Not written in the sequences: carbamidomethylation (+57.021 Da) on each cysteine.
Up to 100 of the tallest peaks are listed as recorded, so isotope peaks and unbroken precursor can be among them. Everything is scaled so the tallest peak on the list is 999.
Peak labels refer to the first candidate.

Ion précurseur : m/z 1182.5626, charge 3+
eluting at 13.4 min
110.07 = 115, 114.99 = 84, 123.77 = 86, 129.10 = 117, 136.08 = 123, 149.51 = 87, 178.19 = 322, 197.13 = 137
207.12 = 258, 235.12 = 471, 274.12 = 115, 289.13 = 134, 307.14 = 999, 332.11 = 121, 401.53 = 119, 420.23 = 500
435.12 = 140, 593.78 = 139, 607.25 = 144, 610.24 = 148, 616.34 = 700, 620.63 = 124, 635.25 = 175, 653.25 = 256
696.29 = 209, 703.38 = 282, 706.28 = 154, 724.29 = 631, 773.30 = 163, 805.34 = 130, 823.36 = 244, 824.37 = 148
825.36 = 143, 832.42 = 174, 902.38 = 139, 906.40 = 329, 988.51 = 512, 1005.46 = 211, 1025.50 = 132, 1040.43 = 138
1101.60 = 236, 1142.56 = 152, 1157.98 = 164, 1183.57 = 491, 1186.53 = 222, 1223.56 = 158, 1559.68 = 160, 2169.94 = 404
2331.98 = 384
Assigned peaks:
* 110.07 = immonium H
* 129.10 = y1-H2O
* 136.08 = immonium Y
* 197.13 = PV internal
* 207.12 = PH-CO internal
* 235.12 = PH internal
* 274.12 = IC internal
* 289.13 = y2-H2O
* 307.14 = y2
* 332.11 = b3
* 420.23 = y3
* 593.78 = b11 2+
* 616.34 = y5
* 635.25 = b6-H2O
* 653.25 = b6
* 696.29 = a7
* 703.38 = y6
* 706.28 = b7-H2O
* 724.29 = b7
* 773.30 = PHSCQY internal
* 805.34 = b8-H2O
* 823.36 = b8
* 832.42 = y7
* 906.40 = b9-H2O
* 988.51 = y9
* 1005.46 = b10-H2O
* 1101.60 = y10
* 1157.98 = b20-NH3 2+
* 1186.53 = b11
* 1559.68 = b14
* 2331.98 = b20
Assignment: ESDSPHAVTVYMLEPHSCQYILGVESPVICK (90%)
Modified residues: only the fixed ones
Precursor mass error: -0.5 ppm
Bonds covered: 14 of 30
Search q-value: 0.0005
Neutral mass: 3544.666 Da

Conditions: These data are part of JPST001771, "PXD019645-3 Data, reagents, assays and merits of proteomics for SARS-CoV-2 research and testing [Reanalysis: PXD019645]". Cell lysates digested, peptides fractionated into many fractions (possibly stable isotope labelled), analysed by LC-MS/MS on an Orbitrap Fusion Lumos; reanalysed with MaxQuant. Experimental condition: material: cells. Cleavage enzyme: trypsin. Measurements were performed with Orbitrap Fusion Lumos as the instrument.